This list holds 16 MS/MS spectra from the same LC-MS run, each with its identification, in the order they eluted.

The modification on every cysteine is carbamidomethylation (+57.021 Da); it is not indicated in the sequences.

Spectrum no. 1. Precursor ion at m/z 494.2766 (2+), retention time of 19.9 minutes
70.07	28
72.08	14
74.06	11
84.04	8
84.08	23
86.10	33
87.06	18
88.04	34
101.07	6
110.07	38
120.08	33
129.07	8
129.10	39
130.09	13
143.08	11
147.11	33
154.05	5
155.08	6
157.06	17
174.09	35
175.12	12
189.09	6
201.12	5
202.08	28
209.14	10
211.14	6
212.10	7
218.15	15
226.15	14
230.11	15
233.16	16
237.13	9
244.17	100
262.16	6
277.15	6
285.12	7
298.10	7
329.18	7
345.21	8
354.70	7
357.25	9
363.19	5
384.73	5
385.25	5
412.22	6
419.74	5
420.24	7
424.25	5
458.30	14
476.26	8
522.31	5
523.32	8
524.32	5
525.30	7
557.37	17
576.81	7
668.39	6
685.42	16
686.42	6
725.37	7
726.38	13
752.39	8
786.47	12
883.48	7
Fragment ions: 70.07 = immonium P, 72.08 = immonium V, 74.06 = immonium T, 84.04 = immonium Q-NH3, 84.08 = immonium K-NH3, 86.10 = immonium L/I, 87.06 = a(1)+, 101.07 = immonium Q, 129.10 = y(1)-H2O+, 130.09 = y(1)-NH3+, 147.11 = y(1)+, 174.09 = a(2)+, 189.09 = internal ST, 201.12 = internal VT, 202.08 = b(2)+, 211.14 = internal IP, 212.10 = internal TQ-H2O, 226.15 = y(2)-H2O+, 230.11 = internal TQ, 244.17 = y(2)+, 285.12 = b(3)-H2O+, 329.18 = internal TQV, 357.25 = y(3)+, 384.73 = y(7)-H2O++, 458.30 = y(4)+, 557.37 = y(5)+, 668.39 = y(6)-NH3+, 685.42 = y(6)+, 726.38 = b(7)-H2O+, 786.47 = y(7)+
Call: NSTQVTIPK, almost certain, 99%
Calculated monoisotopic mass: 986.5397 Da | Bond coverage: 7 of 8

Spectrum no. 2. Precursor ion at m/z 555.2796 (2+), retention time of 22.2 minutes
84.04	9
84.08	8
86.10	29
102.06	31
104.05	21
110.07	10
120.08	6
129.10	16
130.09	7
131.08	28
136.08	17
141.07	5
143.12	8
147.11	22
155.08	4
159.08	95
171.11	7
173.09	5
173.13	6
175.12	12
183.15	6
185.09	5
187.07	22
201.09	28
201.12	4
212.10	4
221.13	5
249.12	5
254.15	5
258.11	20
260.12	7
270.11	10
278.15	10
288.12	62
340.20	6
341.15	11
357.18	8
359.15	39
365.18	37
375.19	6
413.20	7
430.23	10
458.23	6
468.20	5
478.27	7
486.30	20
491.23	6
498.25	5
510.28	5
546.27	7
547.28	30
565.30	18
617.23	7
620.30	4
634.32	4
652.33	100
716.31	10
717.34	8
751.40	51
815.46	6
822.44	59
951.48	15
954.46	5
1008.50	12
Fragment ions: 84.04 = immonium E-H2O, 84.08 = immonium K-NH3, 86.10 = immonium L/I, 102.06 = immonium E, 104.05 = immonium M, 129.10 = y(1)-H2O+, 130.09 = y(1)-NH3+, 131.08 = a(2)+, 141.07 = b(2)-H2O+, 143.12 = internal AV-CO, 147.11 = y(1)+, 159.08 = b(2)+, 171.11 = internal AV, 173.09 = internal EA-CO, 173.13 = internal SI-CO, 187.07 = internal GE, 201.09 = internal EA, 201.12 = internal SI, 258.11 = internal GEA, 260.12 = a(3)+, 270.11 = b(3)-H2O+, 278.15 = y(2)+, 288.12 = b(3)+, 341.15 = b(4)-H2O+, 357.18 = internal GEAV, 359.15 = b(4)+, 365.18 = y(3)+, 375.19 = internal SSIS, 430.23 = a(5)+, 458.23 = b(5)+, 478.27 = y(4)+, 546.27 = p-H2O++, 565.30 = y(5)+, 634.32 = y(6)-H2O+, 652.33 = y(6)+, 751.40 = y(7)+, 822.44 = y(8)+, 951.48 = y(9)+, 1008.50 = y(10)+
Call: TGEAVSSISMK, almost certain, 99%
Calculated monoisotopic mass: 1108.5434 Da | Bond coverage: 10 of 10

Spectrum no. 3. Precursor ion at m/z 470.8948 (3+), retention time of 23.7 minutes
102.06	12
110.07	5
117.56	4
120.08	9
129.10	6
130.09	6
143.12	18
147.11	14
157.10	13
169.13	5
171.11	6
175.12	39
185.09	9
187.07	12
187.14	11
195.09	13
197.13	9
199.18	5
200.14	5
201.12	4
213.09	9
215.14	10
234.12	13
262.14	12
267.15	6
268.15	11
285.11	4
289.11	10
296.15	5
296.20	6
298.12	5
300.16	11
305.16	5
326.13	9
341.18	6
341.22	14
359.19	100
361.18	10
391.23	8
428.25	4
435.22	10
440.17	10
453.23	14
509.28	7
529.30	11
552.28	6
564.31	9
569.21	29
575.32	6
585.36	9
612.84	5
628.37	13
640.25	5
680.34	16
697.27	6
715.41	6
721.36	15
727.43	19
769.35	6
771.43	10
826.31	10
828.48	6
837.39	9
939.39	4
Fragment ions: 102.06 = immonium E, 110.07 = immonium H, 129.10 = y(1)-H2O+, 130.09 = y(1)-NH3+, 147.11 = y(1)+, 195.09 = b(2)+, 262.14 = y(2)+, 285.11 = b(5)++, 300.16 = internal GEL, 326.13 = b(3)+, 341.18 = y(3)-H2O+, 359.19 = y(3)+, 440.17 = b(4)+, 569.21 = b(5)+, 585.36 = y(5)+, 640.25 = b(6)+, 697.27 = b(7)+, 771.43 = y(7)+, 826.31 = b(8)+, 939.39 = b(9)+
Call: GHMNEAGELIPDK, almost certain, 99%
Calculated monoisotopic mass: 1409.6609 Da | Bond coverage: 11 of 12
Looks chimeric with: LTVVTSPPK/2 at m/z 471.29, with 215.14 = b(2)+, 341.22 = y(3)+, 428.25 = y(4)+, 529.30 = y(5)+, 628.37 = y(6)+, 727.43 = y(7)+, 828.48 = y(8)+

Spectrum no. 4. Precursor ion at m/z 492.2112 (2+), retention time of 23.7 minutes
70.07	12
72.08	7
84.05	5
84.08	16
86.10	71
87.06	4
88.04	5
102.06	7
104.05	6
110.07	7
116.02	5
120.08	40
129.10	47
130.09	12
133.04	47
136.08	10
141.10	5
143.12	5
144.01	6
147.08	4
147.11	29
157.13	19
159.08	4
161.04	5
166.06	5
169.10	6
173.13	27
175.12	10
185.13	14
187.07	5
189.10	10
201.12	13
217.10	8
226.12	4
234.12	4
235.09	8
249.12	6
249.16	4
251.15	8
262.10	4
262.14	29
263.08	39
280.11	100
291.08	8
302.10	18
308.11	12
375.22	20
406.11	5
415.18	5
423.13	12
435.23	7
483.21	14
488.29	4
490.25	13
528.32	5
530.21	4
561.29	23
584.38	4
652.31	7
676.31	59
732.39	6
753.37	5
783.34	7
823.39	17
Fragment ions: 84.08 = immonium K-NH3, 86.10 = immonium L/I, 88.04 = immonium D, 120.08 = immonium F, 129.10 = y(1)-H2O+, 130.09 = y(1)-NH3+, 133.04 = a(1)+, 147.11 = y(1)+, 159.08 = internal DA-CO, 187.07 = internal DA, 262.14 = y(2)+, 280.11 = a(2)+, 302.10 = internal DAD, 308.11 = b(2)+, 375.22 = y(3)+, 415.18 = internal DADL, 423.13 = b(3)+, 483.21 = p-H2O++, 490.25 = y(4)+, 561.29 = y(5)+, 676.31 = y(6)+, 823.39 = y(7)+
Call: CFDADLDK, almost certain, 99%
Calculated monoisotopic mass: 982.4066 Da | Bond coverage: 7 of 7

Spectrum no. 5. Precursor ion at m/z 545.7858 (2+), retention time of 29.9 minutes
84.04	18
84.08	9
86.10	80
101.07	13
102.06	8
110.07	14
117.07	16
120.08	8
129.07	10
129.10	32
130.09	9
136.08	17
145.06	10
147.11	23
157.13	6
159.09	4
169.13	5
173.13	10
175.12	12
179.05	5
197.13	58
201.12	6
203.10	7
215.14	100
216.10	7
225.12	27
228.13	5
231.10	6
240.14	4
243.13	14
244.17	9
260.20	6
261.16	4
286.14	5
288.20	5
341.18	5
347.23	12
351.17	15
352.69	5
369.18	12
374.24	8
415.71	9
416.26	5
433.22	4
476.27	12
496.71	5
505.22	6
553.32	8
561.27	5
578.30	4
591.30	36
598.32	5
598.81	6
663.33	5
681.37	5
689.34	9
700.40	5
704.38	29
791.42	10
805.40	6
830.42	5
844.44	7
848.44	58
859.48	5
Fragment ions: 84.04 = immonium E-H2O, 84.08 = immonium K-NH3, 86.10 = immonium L/I, 102.06 = a(1)+, 117.07 = internal GS-CO, 129.10 = y(1)-H2O+, 130.09 = y(1)-NH3+, 145.06 = internal GS, 147.11 = y(1)+, 173.13 = internal SL-CO, 201.12 = internal SL, 215.14 = a(2)+, 225.12 = b(2)-H2O+, 243.13 = b(2)+, 260.20 = y(2)+, 347.23 = y(3)+, 352.69 = y(6)++, 369.18 = b(4)-H2O+, 415.71 = y(8)-H2O++, 476.27 = y(4)+, 591.30 = y(5)+, 704.38 = y(6)+, 791.42 = y(7)+, 830.42 = y(8)-H2O+, 848.44 = y(8)+
Call: EIGSLDESIK, almost certain, 99%
Calculated monoisotopic mass: 1089.5554 Da | Bond coverage: 8 of 9

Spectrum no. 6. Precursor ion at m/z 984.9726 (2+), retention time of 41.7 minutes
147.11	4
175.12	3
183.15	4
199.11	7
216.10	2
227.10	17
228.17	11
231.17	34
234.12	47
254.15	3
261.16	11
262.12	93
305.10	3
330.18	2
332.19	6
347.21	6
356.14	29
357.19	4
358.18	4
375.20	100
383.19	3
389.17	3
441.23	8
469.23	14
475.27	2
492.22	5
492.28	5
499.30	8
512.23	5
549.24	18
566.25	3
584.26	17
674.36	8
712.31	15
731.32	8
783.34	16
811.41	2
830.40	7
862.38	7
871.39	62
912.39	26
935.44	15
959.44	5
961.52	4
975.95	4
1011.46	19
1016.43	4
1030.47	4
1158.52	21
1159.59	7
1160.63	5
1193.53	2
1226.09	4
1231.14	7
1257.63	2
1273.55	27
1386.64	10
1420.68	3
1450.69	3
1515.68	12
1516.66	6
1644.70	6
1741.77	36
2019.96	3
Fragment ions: 147.11 = y(1)+, 199.11 = internal PE-CO, 227.10 = internal PE, 228.17 = b(2)+, 261.16 = y(2)+, 332.19 = y(3)+, 356.14 = internal PEE, 469.23 = internal PEEI, 492.22 = y(4)+, 549.24 = y(5)+, 584.26 = internal PEEID, 712.31 = y(6)+, 731.32 = internal PEEIDF, 783.34 = y(7)+, 811.41 = b(7)+, 862.38 = y(15)-H2O++, 871.39 = y(15)++, 912.39 = y(8)+, 935.44 = y(16)++, 1011.46 = y(9)+, 1158.52 = y(10)+, 1257.63 = b(11)+, 1273.55 = y(11)+, 1386.64 = y(12)+, 1420.68 = b(12)+, 1515.68 = y(13)+, 1644.70 = y(14)+, 1741.77 = y(15)+
Call: VKPEEIDFVEAYGCANK, almost certain, 99%
Calculated monoisotopic mass: 1967.9299 Da | Bond coverage: 16 of 16

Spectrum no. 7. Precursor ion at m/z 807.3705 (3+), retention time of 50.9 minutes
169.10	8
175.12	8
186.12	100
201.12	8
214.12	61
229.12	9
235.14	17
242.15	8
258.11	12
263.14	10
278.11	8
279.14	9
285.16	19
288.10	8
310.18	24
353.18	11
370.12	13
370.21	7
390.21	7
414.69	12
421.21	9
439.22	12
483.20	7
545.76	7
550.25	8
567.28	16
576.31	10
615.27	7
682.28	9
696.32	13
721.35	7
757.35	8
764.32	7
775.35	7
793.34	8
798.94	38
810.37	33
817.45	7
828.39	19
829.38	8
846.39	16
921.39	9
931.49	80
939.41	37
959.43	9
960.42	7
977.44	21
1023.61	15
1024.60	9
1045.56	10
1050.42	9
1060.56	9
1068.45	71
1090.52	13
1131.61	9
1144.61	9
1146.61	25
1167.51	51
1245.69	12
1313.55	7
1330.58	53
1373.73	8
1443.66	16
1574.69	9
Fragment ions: 186.12 = a(2)+, 201.12 = internal VE-CO, 214.12 = b(2)+, 229.12 = internal VE, 235.14 = internal YV-CO, 258.11 = internal EQ, 263.14 = internal YV, 285.16 = b(3)+, 310.18 = y(2)+, 421.21 = y(3)-H2O+, 439.22 = y(3)+, 550.25 = y(4)-NH3+, 567.28 = y(4)+, 696.32 = y(5)+, 757.35 = b(9)-H2O+, 775.35 = b(9)+, 793.34 = y(6)-NH3+, 810.37 = y(6)+, 828.39 = b(10)-H2O+, 829.38 = b(10)-NH3+, 846.39 = b(10)+, 921.39 = y(7)-H2O+, 939.41 = y(7)+, 959.43 = b(11)-H2O+, 960.42 = b(11)-NH3+, 977.44 = b(11)+, 1068.45 = y(8)+, 1090.52 = b(12)+, 1167.51 = y(9)+, 1313.55 = y(10)-NH3+, 1330.58 = y(10)+, 1443.66 = y(11)+, 1574.69 = y(12)+
Call: NVAGSTSASAMLYVEENEQEYK, almost certain, 99%
Calculated monoisotopic mass: 2419.0849 Da | Bond coverage: 14 of 21

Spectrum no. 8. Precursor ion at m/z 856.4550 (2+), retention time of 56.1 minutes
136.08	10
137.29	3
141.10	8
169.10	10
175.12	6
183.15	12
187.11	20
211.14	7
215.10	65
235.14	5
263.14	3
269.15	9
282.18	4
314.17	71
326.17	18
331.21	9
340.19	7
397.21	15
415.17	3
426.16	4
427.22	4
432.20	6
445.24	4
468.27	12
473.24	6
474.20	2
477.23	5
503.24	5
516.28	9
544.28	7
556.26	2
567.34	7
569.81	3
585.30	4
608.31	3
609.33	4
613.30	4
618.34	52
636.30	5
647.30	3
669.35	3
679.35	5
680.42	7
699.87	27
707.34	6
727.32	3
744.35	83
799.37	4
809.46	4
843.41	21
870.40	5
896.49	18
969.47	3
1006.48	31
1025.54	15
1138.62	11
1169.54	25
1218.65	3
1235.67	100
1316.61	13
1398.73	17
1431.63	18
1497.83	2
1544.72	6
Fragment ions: 136.08 = immonium Y, 175.12 = y(1)+, 183.15 = internal PL-CO, 187.11 = a(2)+, 211.14 = internal PL, 215.10 = b(2)+, 235.14 = internal VY-CO, 263.14 = internal VY, 314.17 = b(3)+, 331.21 = y(3)+, 340.19 = internal PLE, 427.22 = internal PLES, 468.27 = y(4)+, 477.23 = b(4)+, 556.26 = internal PLESE, 567.34 = y(5)+, 569.81 = y(10)++, 609.33 = y(11)-H2O++, 618.34 = y(11)++, 669.35 = internal PLESEL, 680.42 = y(6)+, 699.87 = y(12)++, 809.46 = y(7)+, 896.49 = y(8)+, 1025.54 = y(9)+, 1138.62 = y(10)+, 1218.65 = y(11)-NH3+, 1235.67 = y(11)+, 1398.73 = y(12)+
Call: DVVYPLESELVHGVR, almost certain, 99%
Calculated monoisotopic mass: 1710.8941 Da | Bond coverage: 12 of 14
Looks chimeric with: APIDFYYVPGSAPCR/2 at m/z 856.91, with 169.10 = b(2)+, 282.18 = b(3)+, 397.21 = b(4)+, 432.20 = y(3)+, 503.24 = y(4)+, 544.28 = b(5)+, 647.30 = y(6)+, 707.34 = b(6)+, 744.35 = y(7)+, 843.41 = y(8)+, 870.40 = b(7)+, 969.47 = b(8)+, 1006.48 = y(9)+, 1169.54 = y(10)+, 1316.61 = y(11)+, 1431.63 = y(12)+, 1544.72 = y(13)+

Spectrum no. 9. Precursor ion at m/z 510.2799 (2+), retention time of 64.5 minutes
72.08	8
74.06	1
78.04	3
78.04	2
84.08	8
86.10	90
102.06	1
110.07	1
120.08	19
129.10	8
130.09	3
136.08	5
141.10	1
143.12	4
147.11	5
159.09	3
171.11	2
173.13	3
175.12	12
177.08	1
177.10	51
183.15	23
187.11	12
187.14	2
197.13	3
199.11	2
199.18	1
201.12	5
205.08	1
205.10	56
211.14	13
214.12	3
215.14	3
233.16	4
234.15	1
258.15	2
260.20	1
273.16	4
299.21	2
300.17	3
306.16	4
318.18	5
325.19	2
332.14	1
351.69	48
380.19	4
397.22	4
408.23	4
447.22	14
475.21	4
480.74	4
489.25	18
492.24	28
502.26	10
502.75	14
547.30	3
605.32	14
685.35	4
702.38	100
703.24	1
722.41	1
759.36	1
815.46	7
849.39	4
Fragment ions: 86.10 = immonium L/I, 120.08 = immonium F, 159.09 = immonium W, 175.12 = y(1)+, 177.10 = a(2)+, 183.15 = internal LP-CO, 205.10 = b(2)+, 211.14 = internal LP, 300.17 = b(3)-H2O+, 306.16 = y(2)+, 318.18 = b(3)+, 351.69 = y(5)++, 397.22 = b(4)-H2O+, 408.23 = y(6)++, 475.21 = y(3)-NH3+, 492.24 = y(3)+, 605.32 = y(4)+, 685.35 = y(5)-NH3+, 702.38 = y(5)+, 815.46 = y(6)+
Call: GFLPIWMR, almost certain, 99%
Calculated monoisotopic mass: 1018.5422 Da | Bond coverage: 6 of 7

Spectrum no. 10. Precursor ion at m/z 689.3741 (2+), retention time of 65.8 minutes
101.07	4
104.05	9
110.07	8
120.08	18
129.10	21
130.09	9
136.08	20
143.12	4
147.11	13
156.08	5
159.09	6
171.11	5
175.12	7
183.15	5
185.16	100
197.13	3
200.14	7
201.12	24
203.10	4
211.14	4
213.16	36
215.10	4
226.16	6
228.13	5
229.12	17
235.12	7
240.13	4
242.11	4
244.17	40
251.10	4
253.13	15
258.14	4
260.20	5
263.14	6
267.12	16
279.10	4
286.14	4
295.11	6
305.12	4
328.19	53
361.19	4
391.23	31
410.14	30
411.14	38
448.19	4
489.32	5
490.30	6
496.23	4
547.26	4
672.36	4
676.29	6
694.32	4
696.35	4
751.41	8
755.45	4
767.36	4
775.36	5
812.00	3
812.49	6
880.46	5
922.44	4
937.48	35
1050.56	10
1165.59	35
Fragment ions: 120.08 = immonium F, 129.10 = y(1)-H2O+, 130.09 = y(1)-NH3+, 143.12 = internal LG-CO, 147.11 = y(1)+, 171.11 = internal LG, 185.16 = a(2)+, 201.12 = internal DL-CO, 213.16 = b(2)+, 215.10 = internal VD, 226.16 = y(2)-H2O+, 229.12 = internal DL, 244.17 = y(2)+, 286.14 = internal DLG, 328.19 = b(3)+, 361.19 = internal NFV, 391.23 = y(3)+, 448.19 = internal GENF, 490.30 = y(4)+, 751.41 = y(6)+, 880.46 = y(7)+, 937.48 = y(8)+, 1050.56 = y(9)+, 1165.59 = y(10)+
Call: LVDLGENFVFPK, almost certain, 99%
Calculated monoisotopic mass: 1376.7340 Da | Bond coverage: 9 of 11

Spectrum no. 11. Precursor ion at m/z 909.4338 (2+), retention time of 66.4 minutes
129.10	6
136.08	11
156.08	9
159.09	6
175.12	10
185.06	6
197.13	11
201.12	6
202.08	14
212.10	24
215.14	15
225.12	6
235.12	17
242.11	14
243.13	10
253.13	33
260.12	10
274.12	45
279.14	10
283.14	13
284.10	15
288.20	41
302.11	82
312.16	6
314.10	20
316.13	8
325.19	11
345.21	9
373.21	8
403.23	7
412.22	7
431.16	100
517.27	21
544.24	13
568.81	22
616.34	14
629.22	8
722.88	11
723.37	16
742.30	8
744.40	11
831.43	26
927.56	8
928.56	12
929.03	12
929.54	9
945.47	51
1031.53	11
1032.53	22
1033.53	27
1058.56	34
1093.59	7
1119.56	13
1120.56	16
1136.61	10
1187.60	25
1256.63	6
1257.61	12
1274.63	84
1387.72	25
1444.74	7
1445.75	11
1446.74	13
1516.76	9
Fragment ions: 159.09 = immonium W, 175.12 = y(1)+, 201.12 = internal IS, 202.08 = internal NS, 215.14 = internal EI-CO, 225.12 = internal EI-H2O, 243.13 = internal EI, 274.12 = a(2)+, 284.10 = b(2)-H2O+, 288.20 = y(2)+, 302.11 = b(2)+, 316.13 = internal WE, 403.23 = y(3)+, 431.16 = b(3)+, 517.27 = y(4)+, 544.24 = b(4)+, 616.34 = y(5)+, 742.30 = b(6)-H2O+, 744.40 = y(6)+, 831.43 = y(7)+, 945.47 = y(8)+, 1058.56 = y(9)+, 1187.60 = y(10)+, 1256.63 = y(11)-H2O+, 1257.61 = y(11)-NH3+, 1274.63 = y(11)+, 1387.72 = y(12)+, 1516.76 = y(13)+
Call: DWEISELNSQVNDLR, almost certain, 99%
Calculated monoisotopic mass: 1816.8592 Da | Bond coverage: 13 of 14

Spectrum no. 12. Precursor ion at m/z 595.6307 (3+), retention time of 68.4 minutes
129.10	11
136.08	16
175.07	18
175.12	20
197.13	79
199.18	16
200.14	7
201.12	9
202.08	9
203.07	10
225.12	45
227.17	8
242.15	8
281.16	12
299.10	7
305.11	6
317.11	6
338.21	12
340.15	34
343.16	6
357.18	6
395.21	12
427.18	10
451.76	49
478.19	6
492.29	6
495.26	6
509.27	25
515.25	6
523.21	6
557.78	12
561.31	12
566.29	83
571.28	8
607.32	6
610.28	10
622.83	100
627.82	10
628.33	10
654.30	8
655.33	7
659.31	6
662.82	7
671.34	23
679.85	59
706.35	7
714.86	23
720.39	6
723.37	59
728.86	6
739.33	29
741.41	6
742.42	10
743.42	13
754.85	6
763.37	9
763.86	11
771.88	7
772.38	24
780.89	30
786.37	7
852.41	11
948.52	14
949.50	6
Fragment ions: 175.07 = internal DS-CO, 175.12 = y(1)+, 197.13 = a(2)+, 199.18 = internal LL-CO, 202.08 = internal SN, 203.07 = internal DS, 225.12 = b(2)+, 227.17 = internal LL, 281.16 = y(4)++, 299.10 = internal DSN-H2O, 317.11 = internal DSN, 340.15 = b(3)+, 343.16 = internal LND, 395.21 = y(6)++, 427.18 = b(4)+, 451.76 = y(7)++, 509.27 = y(8)++, 523.21 = b(5)-H2O+, 557.78 = y(9)-NH3++, 561.31 = y(4)+, 566.29 = y(9)++, 622.83 = y(10)++, 654.30 = b(6)+, 659.31 = y(5)-NH3+, 671.34 = y(11)-NH3++, 679.85 = y(11)++, 714.86 = y(12)-NH3++, 723.37 = y(12)++, 771.88 = y(13)-H2O++, 772.38 = y(13)-NH3++, 780.89 = y(13)++
Call: [Gln->pyro-Glu]-QLDSNLNDLLDETRR, almost certain, 99%
Calculated monoisotopic mass: 1783.8701 Da | Bond coverage: 10 of 14

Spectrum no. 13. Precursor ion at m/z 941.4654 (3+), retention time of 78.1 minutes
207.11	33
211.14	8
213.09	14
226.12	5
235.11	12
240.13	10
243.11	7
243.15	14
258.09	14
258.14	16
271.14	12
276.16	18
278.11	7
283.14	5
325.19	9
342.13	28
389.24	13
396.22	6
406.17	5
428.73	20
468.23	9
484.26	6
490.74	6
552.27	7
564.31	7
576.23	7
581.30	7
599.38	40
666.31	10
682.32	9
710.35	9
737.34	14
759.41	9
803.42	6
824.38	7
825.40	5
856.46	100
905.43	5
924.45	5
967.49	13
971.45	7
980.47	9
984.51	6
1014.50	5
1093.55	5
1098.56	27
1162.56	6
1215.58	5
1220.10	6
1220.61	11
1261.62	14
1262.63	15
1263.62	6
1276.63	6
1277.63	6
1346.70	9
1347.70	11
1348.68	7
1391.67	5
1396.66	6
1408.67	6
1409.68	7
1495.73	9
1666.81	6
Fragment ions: 207.11 = a(2)+, 211.14 = internal PL, 213.09 = internal PD, 226.12 = internal QP, 235.11 = b(2)+, 258.09 = internal PC, 258.14 = y(2)-H2O+, 276.16 = y(2)+, 278.11 = internal YN, 325.19 = internal PLN, 342.13 = internal PDE, 389.24 = y(3)+, 396.22 = internal PLNA, 406.17 = internal YNQ, 428.73 = y(7)++, 468.23 = internal PCPL, 484.26 = internal CPLL, 552.27 = internal PDEPL, 576.23 = b(5)+, 599.38 = y(5)+, 666.31 = internal PDEPLN, 710.35 = internal PCPLLE, 759.41 = y(6)+, 856.46 = y(7)+, 967.49 = y(8)-NH3+, 971.45 = b(9)+, 1098.56 = y(9)+, 1261.62 = y(10)+, 1391.67 = y(11)-NH3+, 1495.73 = y(12)+
Call: SFPDEPLNASVGLSFYNQPCPLLEK, almost certain, 99%
Calculated monoisotopic mass: 2821.3633 Da | Bond coverage: 11 of 24

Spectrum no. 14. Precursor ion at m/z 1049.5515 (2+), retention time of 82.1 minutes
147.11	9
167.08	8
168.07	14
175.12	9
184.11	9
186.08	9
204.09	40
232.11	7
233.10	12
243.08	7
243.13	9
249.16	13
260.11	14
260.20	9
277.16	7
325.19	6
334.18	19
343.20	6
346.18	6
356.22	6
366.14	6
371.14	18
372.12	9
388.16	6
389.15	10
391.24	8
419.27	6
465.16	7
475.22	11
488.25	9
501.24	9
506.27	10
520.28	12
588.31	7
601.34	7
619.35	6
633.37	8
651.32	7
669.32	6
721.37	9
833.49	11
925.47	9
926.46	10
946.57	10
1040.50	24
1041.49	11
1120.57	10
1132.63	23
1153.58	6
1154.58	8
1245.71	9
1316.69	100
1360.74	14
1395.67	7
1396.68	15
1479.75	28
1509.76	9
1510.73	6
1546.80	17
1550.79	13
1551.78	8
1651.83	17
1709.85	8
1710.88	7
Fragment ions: 175.12 = y(1)+, 249.16 = a(2)+, 277.16 = b(2)+, 334.18 = b(3)+, 343.20 = internal GLTA, 601.34 = b(6)-H2O+, 619.35 = b(6)+, 1120.57 = y(9)+, 1316.69 = y(11)+, 1479.75 = y(12)+, 1550.79 = y(13)+, 1651.83 = y(14)+
Call: YIGLTAYPVSTLLECIER, highly likely, 90%
Calculated monoisotopic mass: 2097.0816 Da | Bond coverage: 8 of 17
Looks chimeric with: TMLELLNQLDGFSSTADIK/2 at m/z 1048.53, with 147.11 = y(1)+, 233.10 = b(2)+, 260.20 = y(2)+, 346.18 = b(3)+, 475.22 = b(4)+, 588.31 = b(5)+, 721.37 = y(7)+, 925.47 = y(9)+, 1153.58 = y(11)+

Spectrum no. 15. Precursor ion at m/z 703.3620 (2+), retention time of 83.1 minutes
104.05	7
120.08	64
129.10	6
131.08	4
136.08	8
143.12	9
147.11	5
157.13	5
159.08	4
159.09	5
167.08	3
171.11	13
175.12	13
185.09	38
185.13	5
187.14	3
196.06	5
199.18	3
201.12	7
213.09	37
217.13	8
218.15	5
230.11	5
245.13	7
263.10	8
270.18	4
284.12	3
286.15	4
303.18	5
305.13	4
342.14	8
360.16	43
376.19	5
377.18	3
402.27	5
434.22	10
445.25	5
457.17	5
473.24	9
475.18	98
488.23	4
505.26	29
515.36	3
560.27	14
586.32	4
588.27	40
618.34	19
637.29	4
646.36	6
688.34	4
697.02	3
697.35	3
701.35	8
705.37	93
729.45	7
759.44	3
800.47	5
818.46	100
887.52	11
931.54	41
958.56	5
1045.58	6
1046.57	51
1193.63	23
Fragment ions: 104.05 = immonium M, 120.08 = immonium F, 157.13 = internal IA-CO, 175.12 = y(1)+, 185.09 = a(2)+, 185.13 = internal IA, 201.12 = internal IS, 213.09 = b(2)+, 217.13 = internal PF-CO, 245.13 = internal PF, 263.10 = internal FD, 303.18 = y(2)+, 342.14 = b(3)-H2O+, 360.16 = b(3)+, 376.19 = internal FDI, 434.22 = y(3)+, 457.17 = b(4)-H2O+, 473.24 = internal PFDI, 475.18 = b(4)+, 488.23 = y(4)-NH3+, 505.26 = y(4)+, 560.27 = a(5)+, 586.32 = internal PFDII, 588.27 = b(5)+, 618.34 = y(5)+, 688.34 = y(6)-NH3+, 701.35 = b(6)+, 705.37 = y(6)+, 818.46 = y(7)+, 931.54 = y(8)+, 1046.57 = y(9)+, 1193.63 = y(10)+
Call: DPFDIISIAMQR, almost certain, 99%
Calculated monoisotopic mass: 1404.7071 Da | Bond coverage: 10 of 11
Looks chimeric with: AVVTQFISSMSASADVLALAK/3 at m/z 703.71, with 147.11 = y(1)+, 171.11 = b(2)+, 218.15 = y(2)+, 270.18 = b(3)+, 402.27 = y(4)+, 515.36 = y(5)+, 729.45 = y(7)+, 759.44 = b(7)+, 887.52 = y(9)+, 958.56 = y(10)+

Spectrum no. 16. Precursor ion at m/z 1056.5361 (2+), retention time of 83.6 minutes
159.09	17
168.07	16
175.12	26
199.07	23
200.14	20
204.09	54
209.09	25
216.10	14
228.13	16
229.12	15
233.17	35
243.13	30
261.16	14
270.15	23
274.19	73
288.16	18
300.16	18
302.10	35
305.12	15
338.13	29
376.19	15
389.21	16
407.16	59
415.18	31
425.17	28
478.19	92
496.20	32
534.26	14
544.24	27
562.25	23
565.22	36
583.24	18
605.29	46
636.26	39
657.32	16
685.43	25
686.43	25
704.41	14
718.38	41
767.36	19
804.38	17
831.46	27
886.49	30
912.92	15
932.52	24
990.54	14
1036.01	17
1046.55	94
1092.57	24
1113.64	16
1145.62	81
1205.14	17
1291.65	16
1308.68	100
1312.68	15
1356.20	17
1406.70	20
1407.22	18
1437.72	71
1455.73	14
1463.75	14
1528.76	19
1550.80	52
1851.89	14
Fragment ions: 175.12 = y(1)+, 216.10 = internal NT, 233.17 = a(2)+, 243.13 = internal EL, 261.16 = b(2)+, 274.19 = y(2)+, 300.16 = internal GEL, 302.10 = internal DGE, 376.19 = b(3)+, 389.21 = y(3)+, 415.18 = internal DGEL, 534.26 = a(5)+, 544.24 = b(5)-H2O+, 562.25 = b(5)+, 605.29 = y(5)+, 657.32 = b(6)-H2O+, 718.38 = y(6)+, 804.38 = b(7)+, 831.46 = y(7)+, 932.52 = y(8)+, 1046.55 = y(9)+, 1145.62 = y(10)+, 1291.65 = y(11)-NH3+, 1308.68 = y(11)+, 1437.72 = y(12)+, 1550.80 = y(13)+, 1851.89 = y(16)+
Call: LFDGELEYVNTLLTDDVR, highly likely, 90%
Calculated monoisotopic mass: 2111.0423 Da | Bond coverage: 14 of 17

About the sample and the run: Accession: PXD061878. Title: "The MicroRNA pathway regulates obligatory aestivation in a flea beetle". The specimen is from Psylliodes chrysocephalus. Conditions of this sample: material: whole body, adult females (pool of 4). The sample was digested using trypsin. Setup: Q Exactive, HCD.